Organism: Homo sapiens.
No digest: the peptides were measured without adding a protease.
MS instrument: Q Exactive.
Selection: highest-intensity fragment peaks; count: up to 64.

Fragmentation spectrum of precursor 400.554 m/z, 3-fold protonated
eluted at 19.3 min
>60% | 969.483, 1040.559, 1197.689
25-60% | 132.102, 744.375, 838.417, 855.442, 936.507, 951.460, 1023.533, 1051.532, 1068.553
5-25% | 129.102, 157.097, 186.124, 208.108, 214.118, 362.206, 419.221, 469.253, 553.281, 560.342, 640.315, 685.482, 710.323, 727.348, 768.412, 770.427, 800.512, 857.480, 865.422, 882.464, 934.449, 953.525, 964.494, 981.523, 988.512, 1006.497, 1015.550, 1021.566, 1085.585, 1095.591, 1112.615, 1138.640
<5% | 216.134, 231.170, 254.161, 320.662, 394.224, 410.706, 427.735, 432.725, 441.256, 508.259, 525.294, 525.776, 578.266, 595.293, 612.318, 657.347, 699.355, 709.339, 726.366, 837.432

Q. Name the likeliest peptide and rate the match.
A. SPRQGNSKNVL
Reliability: 99%

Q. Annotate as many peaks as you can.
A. 132.102 y1, 231.170 y2, 560.342 y5, 1112.615 y10, 469.253 b4, 640.315 b6, 320.662 b6^2, 727.348 b7, 855.442 b8, 969.483 b9, 1068.553 b10, 1095.591 y10-NH3, 508.259 b5-H2O, 709.339 b7-H2O, 710.323 b7-NH3, 837.432 b8-H2O, 838.417 b8-NH3, 419.221 b8-H2O^2, 1051.532 b10-NH3, 525.776 b10-H2O^2, 157.097 a2, 441.256 a4, 612.318 a6, 699.355 a7, 1040.559 a10, 186.124 int NV-CO, 214.118 int NV, 216.134 int SK, 254.161 int PR, 553.281 int PRQGN

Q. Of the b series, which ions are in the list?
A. b4, b6, b7, b8, b9 and b10.

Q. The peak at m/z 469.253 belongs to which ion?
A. Ion b4 is the peak at m/z 469.253: the first 4 residues (SPRQ), charge 1+.

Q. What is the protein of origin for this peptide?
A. Nuclear receptor subfamily 1 group D member 1 (NR1D1, P20393), residues 405 to 415.